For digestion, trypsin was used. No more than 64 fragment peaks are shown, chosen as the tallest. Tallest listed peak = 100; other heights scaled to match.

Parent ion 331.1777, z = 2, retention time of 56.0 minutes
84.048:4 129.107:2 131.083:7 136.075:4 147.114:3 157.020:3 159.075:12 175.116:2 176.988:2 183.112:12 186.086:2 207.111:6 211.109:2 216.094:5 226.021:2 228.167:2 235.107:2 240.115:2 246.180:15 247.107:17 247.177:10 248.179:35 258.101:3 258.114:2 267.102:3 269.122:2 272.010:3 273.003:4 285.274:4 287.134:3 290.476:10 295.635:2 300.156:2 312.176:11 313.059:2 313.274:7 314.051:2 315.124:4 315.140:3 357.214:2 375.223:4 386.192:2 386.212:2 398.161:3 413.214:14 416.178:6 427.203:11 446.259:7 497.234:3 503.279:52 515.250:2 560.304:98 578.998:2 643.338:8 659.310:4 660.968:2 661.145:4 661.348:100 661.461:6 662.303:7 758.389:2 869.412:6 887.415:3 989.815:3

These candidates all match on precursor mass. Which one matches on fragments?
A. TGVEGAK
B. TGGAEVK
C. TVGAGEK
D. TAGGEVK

Select B (TGGAEVK). Ion types: b and y; matched: 5 for A, 11 for B, 3 for C and 7 for D.

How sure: 0.99
Explained peaks:
147.114,y1
246.180,y2
375.223,y3
446.259,y4
503.279,y5
560.304,y6
159.075,b2
216.094,b3
287.134,b4
416.178,b5
515.250,b6
357.214,y3-H2O
269.122,b4-H2O
398.161,b5-H2O
497.234,b6-H2O
131.083,a2
661.348,prec
186.086,GGA internal
300.156,AEV internal